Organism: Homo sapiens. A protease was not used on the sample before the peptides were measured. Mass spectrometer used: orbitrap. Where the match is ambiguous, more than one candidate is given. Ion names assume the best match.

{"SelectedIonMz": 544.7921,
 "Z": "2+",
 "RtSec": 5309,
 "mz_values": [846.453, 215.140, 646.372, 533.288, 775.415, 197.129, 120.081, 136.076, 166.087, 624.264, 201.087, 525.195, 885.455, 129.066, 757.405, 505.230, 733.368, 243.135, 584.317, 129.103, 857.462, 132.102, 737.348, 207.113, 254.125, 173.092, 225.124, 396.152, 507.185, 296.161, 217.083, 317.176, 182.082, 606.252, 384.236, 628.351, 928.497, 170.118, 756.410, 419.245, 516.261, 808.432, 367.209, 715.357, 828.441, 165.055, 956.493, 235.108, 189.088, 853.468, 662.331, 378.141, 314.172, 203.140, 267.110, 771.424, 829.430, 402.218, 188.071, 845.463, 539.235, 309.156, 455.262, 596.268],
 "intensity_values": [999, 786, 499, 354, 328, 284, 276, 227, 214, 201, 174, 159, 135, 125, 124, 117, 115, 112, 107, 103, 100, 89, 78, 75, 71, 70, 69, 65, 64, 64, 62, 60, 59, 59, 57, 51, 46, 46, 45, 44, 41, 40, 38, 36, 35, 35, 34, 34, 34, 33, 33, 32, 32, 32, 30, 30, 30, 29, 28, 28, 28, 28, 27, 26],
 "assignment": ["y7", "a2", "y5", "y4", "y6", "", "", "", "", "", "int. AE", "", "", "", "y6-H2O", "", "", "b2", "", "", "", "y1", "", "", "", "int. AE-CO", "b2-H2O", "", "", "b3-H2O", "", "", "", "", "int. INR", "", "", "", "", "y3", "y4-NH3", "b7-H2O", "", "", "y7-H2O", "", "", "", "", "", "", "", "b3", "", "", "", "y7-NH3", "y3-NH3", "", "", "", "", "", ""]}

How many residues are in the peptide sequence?
Residues: 9.

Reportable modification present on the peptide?
The answer is no.

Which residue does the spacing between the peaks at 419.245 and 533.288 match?
The separation is 114.043, consistent with asparagine (N) at residue mass 114.043.

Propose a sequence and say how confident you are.
EIAEINRMI
Probability: 0.85
Not ruled out: EIAELNRMI 0.15

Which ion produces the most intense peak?
Identity of m/z 846.453: y7 - the last 7 residues (AEINRMI), charge 1+.